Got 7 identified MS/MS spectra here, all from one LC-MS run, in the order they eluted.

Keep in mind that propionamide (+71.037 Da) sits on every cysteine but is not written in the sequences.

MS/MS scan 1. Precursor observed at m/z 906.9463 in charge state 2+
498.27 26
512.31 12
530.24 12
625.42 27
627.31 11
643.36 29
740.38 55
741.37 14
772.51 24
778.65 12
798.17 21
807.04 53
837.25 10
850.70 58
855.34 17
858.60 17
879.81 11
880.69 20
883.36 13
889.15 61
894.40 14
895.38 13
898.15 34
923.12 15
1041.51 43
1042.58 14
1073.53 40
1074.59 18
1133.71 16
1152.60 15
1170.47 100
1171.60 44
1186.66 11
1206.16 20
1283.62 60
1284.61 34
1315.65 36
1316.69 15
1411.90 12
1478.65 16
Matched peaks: 498.27 = y4 | 627.31 = y5 +E | 740.38 = y6 +L | 855.34 = y7 +D | 1041.51 = y9 +EG | 1170.47 = y10 +E | 1283.62 = y11 +I | 778.65 = y14^2 +GSK | 807.04 = y15^2 +G | 850.70 = y16^2 +S | 530.24 = b6 | 643.36 = b7 +I | 772.51 = b8 +E | 1073.53 = b11 +EGD | 1186.66 = b12 +L | 1315.65 = b13 +E | 1478.65 = b14 +Y | 894.40 = y8-H2O | 1152.60 = y10-H2O | 512.31 = b6-H2O | 625.42 = b7-H2O | 898.15 = precursor-H2O^2 | 741.37 = y6 iso1 | 1042.58 = y9 iso1 | 1074.59 = b11 iso1 | 1171.60 = y10 iso1 | 1284.61 = y11 iso1 | 1316.69 = b13 iso1
Possible peptides:
  ISGGSKIEEGDLEYSTK | 99%
Chemical formula: C77H125N19O31 | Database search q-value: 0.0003 | Measured neutral mass: 1811.878 Da | Residues the ladder does not order: G4-K6, E9-G10, S15-K17

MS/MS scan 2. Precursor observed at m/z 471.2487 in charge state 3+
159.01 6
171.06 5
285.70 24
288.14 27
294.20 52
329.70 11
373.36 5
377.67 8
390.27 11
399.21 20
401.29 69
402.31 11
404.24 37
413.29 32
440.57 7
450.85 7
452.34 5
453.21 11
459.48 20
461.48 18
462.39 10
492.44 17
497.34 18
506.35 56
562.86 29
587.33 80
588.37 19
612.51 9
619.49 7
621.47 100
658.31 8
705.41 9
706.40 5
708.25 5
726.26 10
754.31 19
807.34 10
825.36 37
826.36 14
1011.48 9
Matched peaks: 288.14 = y2 +LR | 401.29 = y3 +I | 587.33 = y4 +W | 294.20 = y4^2 | 658.31 = y5 +A | 329.70 = y5^2 | 373.36 = y6^2 +S | 621.47 = y10^2 | 171.06 = b2 +AV | 754.31 = b7 | 377.67 = b7^2 | 825.36 = b8 +A | 413.29 = b8^2 | 1011.48 = b9 +W | 506.35 = b9^2 | 562.86 = b10^2 +I | 619.49 = b11^2 +L | 612.51 = y10-H2O^2 | 807.34 = b8-H2O | 404.24 = b8-H2O^2 | 497.34 = b9-H2O^2 | 159.01 = immonium W | 402.31 = y3 iso1 | 588.37 = y4 iso1 | 826.36 = b8 iso1
Possible peptides:
  AVTHEESAWILR | 99%
Chemical formula: C63H98N18O19 | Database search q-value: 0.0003 | Measured neutral mass: 1410.724 Da | Residues the ladder does not order: A1-V2, T3-E6

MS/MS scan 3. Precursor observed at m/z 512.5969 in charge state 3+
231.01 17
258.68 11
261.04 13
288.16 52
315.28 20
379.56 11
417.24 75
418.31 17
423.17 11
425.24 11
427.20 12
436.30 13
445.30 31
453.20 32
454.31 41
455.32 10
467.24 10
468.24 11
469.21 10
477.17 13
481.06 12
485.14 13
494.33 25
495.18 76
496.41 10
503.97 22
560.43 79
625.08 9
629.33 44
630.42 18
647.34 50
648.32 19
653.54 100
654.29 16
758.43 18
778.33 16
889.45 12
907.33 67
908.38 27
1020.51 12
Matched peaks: 288.16 = y2 +IR | 417.24 = y3 +E | 258.68 = y4^2 +V | 629.33 = y5 +L | 758.43 = y6 +E | 379.56 = y6^2 | 889.45 = y7 +M | 445.30 = y7^2 | 653.54 = y11^2 | 231.01 = b2 +TE | 427.20 = b4 +PV | 647.34 = b6 +GY | 778.33 = b7 +M | 907.33 = b8 +E | 454.31 = b8^2 | 1020.51 = b9 +L | 560.43 = b10^2 +V | 625.08 = b11^2 +E | 436.30 = y7-H2O^2 | 315.28 = y5^2 or b6-H2O^2 | 418.31 = y3 iso1 | 630.42 = y5 iso1 | 648.32 = b6 iso1 | 908.38 = b8 iso1
Possible peptides:
  TEPVGYMELVEIR | 99%
Chemical formula: C68H110N16O22S | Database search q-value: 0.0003 | Measured neutral mass: 1534.769 Da | Residues the ladder does not order: T1-E2, P3-V4, G5-Y6, I12-R13

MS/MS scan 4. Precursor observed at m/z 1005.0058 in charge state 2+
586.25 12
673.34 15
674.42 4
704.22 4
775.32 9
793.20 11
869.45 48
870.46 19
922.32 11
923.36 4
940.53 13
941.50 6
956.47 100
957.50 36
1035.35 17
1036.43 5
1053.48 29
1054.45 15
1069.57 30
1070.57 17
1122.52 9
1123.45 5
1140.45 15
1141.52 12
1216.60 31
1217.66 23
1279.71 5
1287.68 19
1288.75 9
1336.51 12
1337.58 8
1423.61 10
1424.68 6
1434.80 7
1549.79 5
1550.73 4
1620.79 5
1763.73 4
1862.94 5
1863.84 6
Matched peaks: 586.25 = y5 | 673.34 = y6 +S | 869.45 = y8 +PV | 956.47 = y9 +S | 1069.57 = y10 +I | 1216.60 = y11 +F | 1287.68 = y12 +A | 1434.80 = y13 +F | 1549.79 = y14 +D | 793.20 = b8 | 940.53 = b9 +F | 1053.48 = b10 +I | 1140.45 = b11 +S | 1336.51 = b13 +PV | 1423.61 = b14 +S | 1763.73 = b17 +PQD | 1862.94 = b18 +V | 704.22 = b7-H2O | 775.32 = b8-H2O | 922.32 = b9-H2O | 1035.35 = b10-H2O | 1122.52 = b11-H2O | 674.42 = y6 iso1 | 870.46 = y8 iso1 | 923.36 = b9-H2O iso1 | 941.50 = b9 iso1 | 957.50 = y9 iso1 | 1036.43 = b10-H2O iso1 | 1054.45 = b10 iso1 | 1070.57 = y10 iso1 | 1123.45 = b11-H2O iso1 | 1141.52 = b11 iso1 | 1217.66 = y11 iso1 | 1288.75 = y12 iso1 | 1337.58 = b13 iso1 | 1424.68 = b14 iso1 | 1550.73 = y14 iso1 | 1863.84 = b18 iso1
Possible peptides:
  MTGVADFAFISPVSPQDVK | 99%
Chemical formula: C91H141N21O28S | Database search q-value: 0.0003 | Measured neutral mass: 2007.997 Da | Residues the ladder does not order: M1-A5, P12-V13, P15-D17

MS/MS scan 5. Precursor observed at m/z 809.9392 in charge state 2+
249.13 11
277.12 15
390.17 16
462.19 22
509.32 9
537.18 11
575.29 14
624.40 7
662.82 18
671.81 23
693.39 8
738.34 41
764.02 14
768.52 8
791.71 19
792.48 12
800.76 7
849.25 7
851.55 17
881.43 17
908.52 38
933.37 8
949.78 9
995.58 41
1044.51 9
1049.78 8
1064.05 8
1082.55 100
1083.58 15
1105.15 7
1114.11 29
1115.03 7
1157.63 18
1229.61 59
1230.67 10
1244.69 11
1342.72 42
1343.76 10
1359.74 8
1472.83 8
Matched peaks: 462.19 = y4 | 575.29 = y5 +I | 738.34 = y6 +Y | 851.55 = y7 +I | 908.52 = y8 +G | 995.58 = y9 +S | 1082.55 = y10 +S | 1229.61 = y11 +F | 1342.72 = y12 +L | 671.81 = y12^2 | 277.12 = b2 +YL | 390.17 = b3 +L | 537.18 = b4 +F | 624.40 = b5 +S | 768.52 = b7 +SG | 881.43 = b8 +I | 1044.51 = b9 +Y | 1157.63 = b10 +I | 1244.69 = b11 +S | 1359.74 = b12 +D | 1472.83 = b13 +I | 662.82 = y12-H2O^2 | 693.39 = b6-H2O | 249.13 = a2 | 509.32 = a4 | 800.76 = precursor-H2O^2 | 1083.58 = y10 iso1 | 1230.67 = y11 iso1 | 1343.76 = y12 iso1
Possible peptides:
  YLLFSSGIYISDIK | 99%
Chemical formula: C78H119N15O22 | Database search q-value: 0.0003 | Measured neutral mass: 1617.864 Da | Residues the ladder does not order: Y1-L2

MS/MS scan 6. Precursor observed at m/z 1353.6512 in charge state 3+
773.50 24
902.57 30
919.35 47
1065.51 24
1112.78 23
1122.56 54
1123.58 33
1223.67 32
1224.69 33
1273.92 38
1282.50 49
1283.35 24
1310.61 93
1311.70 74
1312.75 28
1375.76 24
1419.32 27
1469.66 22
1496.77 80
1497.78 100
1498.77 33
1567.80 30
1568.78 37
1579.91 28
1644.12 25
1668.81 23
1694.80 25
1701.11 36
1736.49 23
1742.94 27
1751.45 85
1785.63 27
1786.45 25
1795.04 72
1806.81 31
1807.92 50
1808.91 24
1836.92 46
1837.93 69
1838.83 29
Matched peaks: 773.50 = y7 | 902.57 = y8 +E | 1065.51 = y9 +Y | 1122.56 = y10 +G | 1223.67 = y11 +T | 1310.61 = y12 +S | 1496.77 = y13 +W | 1567.80 = y14 +A | 1668.81 = y15 +T | 1836.92 = y17 +PA | 1806.81 = b15 | 1282.50 = b23^2 | 1469.66 = b26^2 +WST | 1497.78 = b27^2 +G | 1644.12 = b29^2 +YE | 1123.58 = y10 iso1 | 1311.70 = y12 iso1
Possible peptides:
  FNVLDFDTFQHLSELSAEEPATAWSTGYELTSPVTR | 90%
Chemical formula: C183H268N44O61 | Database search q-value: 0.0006 | Measured neutral mass: 4057.932 Da | Residues the ladder does not order: F1-L15, S16-E19, P20-A21, L30-R36

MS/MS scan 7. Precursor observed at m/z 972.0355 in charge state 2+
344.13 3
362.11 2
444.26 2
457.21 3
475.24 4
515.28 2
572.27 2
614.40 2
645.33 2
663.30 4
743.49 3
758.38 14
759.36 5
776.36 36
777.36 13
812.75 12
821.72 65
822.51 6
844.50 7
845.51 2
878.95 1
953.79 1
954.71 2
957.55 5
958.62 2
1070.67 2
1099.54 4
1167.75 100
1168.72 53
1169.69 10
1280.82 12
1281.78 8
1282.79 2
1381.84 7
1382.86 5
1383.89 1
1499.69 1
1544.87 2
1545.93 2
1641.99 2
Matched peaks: 444.26 = y4 | 515.28 = y5 +A | 614.40 = y6 +V | 743.49 = y7 +E | 844.50 = y8 +T | 957.55 = y9 +L | 1070.67 = y10 +I | 1167.75 = y11 +P | 1280.82 = y12 +L | 1381.84 = y13 +T | 1544.87 = y14 +Y | 821.72 = y15^2 +P | 663.30 = b5 | 776.36 = b6 +L | 1099.54 = b9 +PIL | 1499.69 = b13 | 812.75 = y15-H2O^2 | 645.33 = b5-H2O | 758.38 = b6-H2O | 777.36 = b6 iso1 | 958.62 = y9 iso1 | 1168.72 = y11 iso1 | 1281.78 = y12 iso1 | 1382.86 = y13 iso1 | 1545.93 = y14 iso1
Possible peptides:
  WDPYTLPILTEVAGIVR | 99%
Chemical formula: C92H143N21O25 | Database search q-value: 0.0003 | Measured neutral mass: 1942.056 Da | Residues the ladder does not order: W1-D2, G14-R17

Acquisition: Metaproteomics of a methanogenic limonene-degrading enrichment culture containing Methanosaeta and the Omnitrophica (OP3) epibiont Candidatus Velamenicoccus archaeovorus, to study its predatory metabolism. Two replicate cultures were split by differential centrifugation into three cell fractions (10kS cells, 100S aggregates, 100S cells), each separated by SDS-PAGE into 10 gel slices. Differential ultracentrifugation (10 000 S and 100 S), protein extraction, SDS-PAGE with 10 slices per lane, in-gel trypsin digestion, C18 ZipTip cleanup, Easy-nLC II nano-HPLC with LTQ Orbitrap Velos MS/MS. Sample details: run type: fraction series; organism: Methanosaeta and Candidatus Velamenicoccus archaeovorus (enrichment culture); material: cells; medium: methanogenic medium with limonene as carbon source; fraction: gel slice 02. Protease: trypsin. Instrument: LTQ Orbitrap Velos, CID. Fragments were measured at unit resolution, so match them within 0.5 m/z.